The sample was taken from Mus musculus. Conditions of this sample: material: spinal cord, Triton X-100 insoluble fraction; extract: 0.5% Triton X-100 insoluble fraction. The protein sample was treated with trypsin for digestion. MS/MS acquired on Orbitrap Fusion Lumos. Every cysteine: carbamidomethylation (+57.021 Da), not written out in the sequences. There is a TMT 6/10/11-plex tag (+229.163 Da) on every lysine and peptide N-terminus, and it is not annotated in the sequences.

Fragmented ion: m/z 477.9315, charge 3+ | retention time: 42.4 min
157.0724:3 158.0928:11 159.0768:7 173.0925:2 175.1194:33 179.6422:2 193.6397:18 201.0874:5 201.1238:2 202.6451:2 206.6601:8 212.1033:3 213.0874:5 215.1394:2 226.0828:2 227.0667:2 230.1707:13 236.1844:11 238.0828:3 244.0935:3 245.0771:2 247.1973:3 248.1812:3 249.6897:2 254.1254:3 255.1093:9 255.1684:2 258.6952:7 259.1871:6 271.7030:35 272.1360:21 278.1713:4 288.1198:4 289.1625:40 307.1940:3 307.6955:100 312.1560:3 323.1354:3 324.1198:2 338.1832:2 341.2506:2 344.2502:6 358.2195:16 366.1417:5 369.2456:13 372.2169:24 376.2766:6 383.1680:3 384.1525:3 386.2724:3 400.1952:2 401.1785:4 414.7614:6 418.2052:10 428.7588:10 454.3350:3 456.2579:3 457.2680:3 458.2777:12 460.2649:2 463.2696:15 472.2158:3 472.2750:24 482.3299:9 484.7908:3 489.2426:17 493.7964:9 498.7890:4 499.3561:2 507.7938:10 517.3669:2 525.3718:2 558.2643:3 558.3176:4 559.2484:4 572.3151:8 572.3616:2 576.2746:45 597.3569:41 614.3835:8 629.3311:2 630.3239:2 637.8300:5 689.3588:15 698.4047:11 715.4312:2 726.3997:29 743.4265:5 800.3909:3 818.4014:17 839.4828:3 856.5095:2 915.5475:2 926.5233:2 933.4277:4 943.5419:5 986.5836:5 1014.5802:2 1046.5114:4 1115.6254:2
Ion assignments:
mz,ion
175.12,y1+
289.16,y2+
418.21,y3+
489.24,y4+
576.27,y5+
689.36,y6+
818.40,y7+
933.43,y8+
1046.51,y9+
386.27,b1+
193.64,b1++
499.36,b2+
614.38,b3+
307.70,b3++
743.43,b4+
372.22,b4++
856.51,b5+
428.76,b5++
943.54,b6+
472.28,b6++
1014.58,b7+
507.79,b7++
572.32,b8++
629.33,b9++
158.09,y1-NH3+
272.14,y2-NH3+
400.20,y3-H2O+
401.18,y3-NH3+
472.22,y4-NH3+
558.26,y5-H2O+
559.25,y5-NH3+
800.39,y7-H2O+
482.33,b2-NH3+
597.36,b3-NH3+
726.40,b4-NH3+
839.48,b5-NH3+
926.52,b6-NH3+
463.27,b6-H2O++
498.79,b7-H2O++
715.43,a4+
915.55,a6+
986.58,a7+
159.08,int. SA
173.09,int. AE-CO
201.09,int. AE
201.12,int. LS
226.08,int. EN-H2O
227.07,int. DE-H2O
244.09,int. EN
245.08,int. DE
288.12,int. SAE
230.17,whole tag
Interpretation: RLDELSAENR, 99%
Precursor mass error: +3.2 ppm
Protein's organism: Mus musculus
Residues whose order the peaks leave open: none